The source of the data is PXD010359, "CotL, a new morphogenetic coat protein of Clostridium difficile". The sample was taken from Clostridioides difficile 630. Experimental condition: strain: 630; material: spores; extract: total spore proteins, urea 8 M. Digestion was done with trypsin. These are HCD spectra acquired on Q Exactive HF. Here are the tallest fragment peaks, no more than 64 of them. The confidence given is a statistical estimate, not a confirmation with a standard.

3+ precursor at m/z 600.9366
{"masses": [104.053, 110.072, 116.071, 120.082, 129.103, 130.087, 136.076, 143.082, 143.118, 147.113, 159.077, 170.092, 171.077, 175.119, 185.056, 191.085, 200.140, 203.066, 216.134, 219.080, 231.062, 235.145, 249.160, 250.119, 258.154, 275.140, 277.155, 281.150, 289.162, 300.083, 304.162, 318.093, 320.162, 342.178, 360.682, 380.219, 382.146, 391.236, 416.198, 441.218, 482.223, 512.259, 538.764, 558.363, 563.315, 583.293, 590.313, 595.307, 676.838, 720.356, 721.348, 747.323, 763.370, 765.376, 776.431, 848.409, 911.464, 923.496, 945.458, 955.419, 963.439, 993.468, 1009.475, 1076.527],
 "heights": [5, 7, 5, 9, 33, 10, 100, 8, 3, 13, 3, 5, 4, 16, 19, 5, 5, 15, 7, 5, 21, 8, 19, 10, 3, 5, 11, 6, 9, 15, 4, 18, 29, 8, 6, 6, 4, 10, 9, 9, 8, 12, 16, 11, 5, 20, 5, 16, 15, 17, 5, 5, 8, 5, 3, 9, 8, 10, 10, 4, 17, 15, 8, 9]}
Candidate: DDSMYLLDQHAAHER
Estimated probability: 0.99
Runners-up: none in contention
Modifications: none | Chemical formula: C75H113N23O27S | Calculated mass: 1799.7897 Da | Species: Clostridioides difficile | Measured neutral mass: 1799.788 Da | Stretches of unproven order: none
Peak labels: 104.053 [imm M], 110.072 [imm H], 136.076 [imm Y], 143.082 [int AA], 175.119 [y1], 191.085 [int SM-CO], 203.066 [a2], 219.080 [int SM], 231.062 [b2], 249.160 [int YL-CO], 277.155 [int YL], 300.083 [b3-H2O], 304.162 [y2], 318.093 [b3], 360.682 [y6++], 382.146 [int SMY], 416.198 [y7-NH3++], 441.218 [y3], 482.223 [y8++], 512.259 [y4], 538.764 [y9++], 583.293 [y5], 595.307 [y10++], 676.838 [y11++], 720.356 [y6], 848.409 [y7], 963.439 [y8], 1076.527 [y9]